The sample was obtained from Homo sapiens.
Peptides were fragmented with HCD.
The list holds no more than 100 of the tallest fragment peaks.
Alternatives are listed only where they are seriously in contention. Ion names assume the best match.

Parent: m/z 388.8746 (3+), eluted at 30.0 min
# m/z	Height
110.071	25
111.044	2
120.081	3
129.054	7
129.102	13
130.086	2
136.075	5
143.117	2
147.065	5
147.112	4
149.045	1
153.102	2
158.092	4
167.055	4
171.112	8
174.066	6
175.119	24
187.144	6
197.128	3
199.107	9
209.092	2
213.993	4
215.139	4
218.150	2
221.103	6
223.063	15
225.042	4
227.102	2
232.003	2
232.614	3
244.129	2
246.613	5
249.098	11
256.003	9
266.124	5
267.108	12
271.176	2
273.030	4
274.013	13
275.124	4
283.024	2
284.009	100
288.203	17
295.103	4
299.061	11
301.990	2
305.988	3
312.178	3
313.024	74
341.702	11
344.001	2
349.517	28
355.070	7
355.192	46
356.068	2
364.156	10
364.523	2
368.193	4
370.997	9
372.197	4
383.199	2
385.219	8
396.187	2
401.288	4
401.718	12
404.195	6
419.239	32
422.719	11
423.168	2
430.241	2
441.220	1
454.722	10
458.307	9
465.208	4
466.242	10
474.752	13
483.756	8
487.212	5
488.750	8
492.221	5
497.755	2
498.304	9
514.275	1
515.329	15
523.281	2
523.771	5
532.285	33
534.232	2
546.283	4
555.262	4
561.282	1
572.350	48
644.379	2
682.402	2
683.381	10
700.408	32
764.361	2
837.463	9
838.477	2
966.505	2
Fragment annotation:
175.12	y1 +R
288.20	y2 +L
401.29	y3 +L
458.31	y4 +G
515.33	y5 +G
572.35	y6 +G
700.41	y7 +Q
837.46	y8 +H
419.24	y8++
966.51	y9 +E
483.76	y9++
532.29	y10++ +P
355.19	y10+++
199.11	b2 +TP
465.21	b4 +EH
158.09	y1-NH3
271.18	y2-NH3
498.30	y5-NH3
683.38	y7-NH3
474.75	y9-H2O++
523.28	y10-H2O++
523.77	y10-NH3++
171.11	a2
383.20	precursor-NH3+++
492.22	int. PEHQ
110.07	immonium H
Peptide call: TPEHQGGGLLR
Assignment confidence: very strong
Formula: C49H81N17O16; Calculated mass: 1163.6047 Da; Bond coverage: 10 of 10; Taxon: Homo sapiens; Measured neutral mass: 1163.602 Da